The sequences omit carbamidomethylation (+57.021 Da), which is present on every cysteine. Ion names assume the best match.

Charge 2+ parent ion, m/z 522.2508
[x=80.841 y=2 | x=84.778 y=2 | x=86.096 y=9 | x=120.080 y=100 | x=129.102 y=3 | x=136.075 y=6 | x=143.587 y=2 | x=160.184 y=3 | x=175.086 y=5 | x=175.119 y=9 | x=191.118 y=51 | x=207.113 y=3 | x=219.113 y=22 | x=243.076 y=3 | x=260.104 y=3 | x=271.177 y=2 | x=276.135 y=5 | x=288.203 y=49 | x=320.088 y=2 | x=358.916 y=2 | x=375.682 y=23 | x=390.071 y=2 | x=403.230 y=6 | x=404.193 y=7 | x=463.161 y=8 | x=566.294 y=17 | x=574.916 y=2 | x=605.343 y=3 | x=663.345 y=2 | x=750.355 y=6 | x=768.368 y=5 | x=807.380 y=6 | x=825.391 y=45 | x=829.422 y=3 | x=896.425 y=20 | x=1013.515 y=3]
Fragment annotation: 175.119 -> y1; 288.203 -> y2; 403.230 -> y3; 566.294 -> y4; 768.368 -> y5; 825.391 -> y6; 896.425 -> y7; 219.113 -> b2; 276.135 -> b3; 271.177 -> y2-17; 750.355 -> y5-18; 375.682 -> y5-18^2; 807.380 -> y6-18; 404.193 -> y6-18^2; 191.118 -> a2; 260.104 -> int GW[+15.9949]; 86.096 -> imm L/I; 120.080 -> imm F; 136.075 -> imm Y
Hits:
#1 FAGW[+15.9949]YDLR, probability 90%
PTMs: oxidation on W4; Formula: C50H66N12O13; Mass error: -0.2 ppm; Explained intensity: 89%; Cleavages seen: 7 of 7; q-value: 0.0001; Observed mass: 1042.487 Da; Stretches of unproven order: none

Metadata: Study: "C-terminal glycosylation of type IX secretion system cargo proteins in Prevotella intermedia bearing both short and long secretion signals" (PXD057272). The biological source of the sample is Prevotella intermedia ATCC 25611 = DSM 20706. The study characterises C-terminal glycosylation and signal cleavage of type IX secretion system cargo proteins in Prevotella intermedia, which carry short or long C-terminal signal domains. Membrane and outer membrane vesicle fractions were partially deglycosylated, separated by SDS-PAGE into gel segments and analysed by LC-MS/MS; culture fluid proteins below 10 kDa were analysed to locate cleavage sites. Experimental condition: strain: ATCC 25611; medium: brain-heart infusion and tryptic soy broth with hemin, vitamin K and cysteine; time: 24 h growth. Proteins were cut into peptides with trypsin. Mass spectrometer used: Orbitrap Fusion Lumos.